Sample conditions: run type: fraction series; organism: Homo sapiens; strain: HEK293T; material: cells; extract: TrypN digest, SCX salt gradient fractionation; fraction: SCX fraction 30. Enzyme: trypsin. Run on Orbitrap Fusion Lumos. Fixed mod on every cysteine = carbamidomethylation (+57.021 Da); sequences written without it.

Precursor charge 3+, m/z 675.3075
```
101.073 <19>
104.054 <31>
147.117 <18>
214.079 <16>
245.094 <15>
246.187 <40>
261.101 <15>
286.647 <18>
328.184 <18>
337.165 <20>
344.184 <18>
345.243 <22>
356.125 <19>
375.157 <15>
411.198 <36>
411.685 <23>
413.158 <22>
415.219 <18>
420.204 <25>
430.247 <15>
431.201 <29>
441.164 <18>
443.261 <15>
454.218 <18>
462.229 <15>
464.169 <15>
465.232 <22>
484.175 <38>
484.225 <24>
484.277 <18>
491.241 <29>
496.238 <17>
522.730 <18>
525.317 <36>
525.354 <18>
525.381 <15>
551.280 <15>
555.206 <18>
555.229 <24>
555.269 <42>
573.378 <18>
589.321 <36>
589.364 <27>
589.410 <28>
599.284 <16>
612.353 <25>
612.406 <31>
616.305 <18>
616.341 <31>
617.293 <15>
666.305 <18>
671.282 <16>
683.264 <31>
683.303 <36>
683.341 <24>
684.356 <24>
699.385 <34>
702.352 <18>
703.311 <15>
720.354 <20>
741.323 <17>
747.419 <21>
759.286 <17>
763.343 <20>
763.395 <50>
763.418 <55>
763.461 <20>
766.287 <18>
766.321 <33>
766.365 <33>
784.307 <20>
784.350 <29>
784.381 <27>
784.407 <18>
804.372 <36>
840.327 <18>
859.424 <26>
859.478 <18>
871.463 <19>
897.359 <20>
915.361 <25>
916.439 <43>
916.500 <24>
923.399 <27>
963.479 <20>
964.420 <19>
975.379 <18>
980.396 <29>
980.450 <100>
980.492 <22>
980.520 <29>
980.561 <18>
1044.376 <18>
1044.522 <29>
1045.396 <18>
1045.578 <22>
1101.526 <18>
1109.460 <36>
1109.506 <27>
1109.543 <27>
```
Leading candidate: AM(ox)HQAQTMEGCSSPM(ox)VVK, probability 99%
PTMs: oxidation on M2 and oxidation on M15
Formula: C80H134N24O29S4
Error: +18.5 ppm
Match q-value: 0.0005
Measured neutral mass: 2022.901 Da
Stretches of unproven order: A1-H3, Q4-A5, P14-M15
Peak identities: 101.073 -> imm Q, 104.054 -> imm M, 147.117 -> y1, 246.187 -> y2, 337.165 -> int(HQA), 345.243 -> y3, 356.125 -> b3, 413.158 -> int(M(ox)HQ), 420.204 -> b4-64, 431.201 -> int(SPM(ox)V), 462.229 -> y8^2, 491.241 -> b5-64, 522.730 -> b9^2, 555.229 -> b5, 555.269 -> y10^2, 589.321 -> y5, 671.282 -> y12^2, 683.303 -> b6, 720.354 -> b7-64, 763.395 -> y7, 766.321 -> b7-18, 784.350 -> b7, 840.327 -> b15^2, 859.424 -> y8-64, 897.359 -> b8-18, 915.361 -> b8, 923.399 -> y8, 980.450 -> y9, 1109.506 -> y10